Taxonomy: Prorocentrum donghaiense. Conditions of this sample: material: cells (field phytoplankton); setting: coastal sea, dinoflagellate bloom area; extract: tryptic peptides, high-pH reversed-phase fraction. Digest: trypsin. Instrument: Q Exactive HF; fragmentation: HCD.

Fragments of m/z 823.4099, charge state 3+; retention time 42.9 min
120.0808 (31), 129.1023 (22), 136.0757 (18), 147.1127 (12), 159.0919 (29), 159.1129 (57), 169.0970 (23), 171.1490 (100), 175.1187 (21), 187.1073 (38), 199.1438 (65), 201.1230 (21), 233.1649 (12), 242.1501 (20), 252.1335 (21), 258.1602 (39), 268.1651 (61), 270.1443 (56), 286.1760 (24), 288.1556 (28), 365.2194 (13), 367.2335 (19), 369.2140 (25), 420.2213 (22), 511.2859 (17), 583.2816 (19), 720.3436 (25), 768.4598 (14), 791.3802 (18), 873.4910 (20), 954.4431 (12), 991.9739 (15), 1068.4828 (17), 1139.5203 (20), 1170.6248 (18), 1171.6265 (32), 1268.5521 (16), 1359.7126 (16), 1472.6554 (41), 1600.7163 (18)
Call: VVSVTPATLQGFEANYAHYSSAR
Match confidence: very strong, 99%
Precursor mass error: -2.2 ppm
Explained intensity: 79%
Protein match: Mei2-like C-terminal RNA recognition motif domain-containing protein (PCOR1329_LOCUS50203, A0ABN9UNQ7)
Protein positions: 83-105
Order not fixed by the main ion series: V4-T5, P6-L9, G11-F12, S20-A22
Ion assignments: 171.1490 (a2), 199.1438 (b2), 268.1651 (b3-H2O), 159.1129 (internal VS-CO), 270.1443 (internal TPA), 1472.6554 (y13), 187.1073 (internal VS), 120.0808 (imm. F), 288.1556 (internal SVT), 369.2140 (internal VTPA), 720.3436 (y6), 286.1760 (b3), 169.0970 (internal PA), 420.2213 (y4), 252.1335 (internal TPA-H2O), 201.1230 (internal VT), 175.1187 (y1), 242.1501 (internal LQ), 1139.5203 (y10), 583.2816 (y5), 367.2335 (b4-H2O), 1600.7163 (y14), 791.3802 (y7), 136.0757 (imm. Y), 1068.4828 (y9), 511.2859 (internal PATLQ), 1268.5521 (y11), 991.9739 (y18 2+), 954.4431 (y8)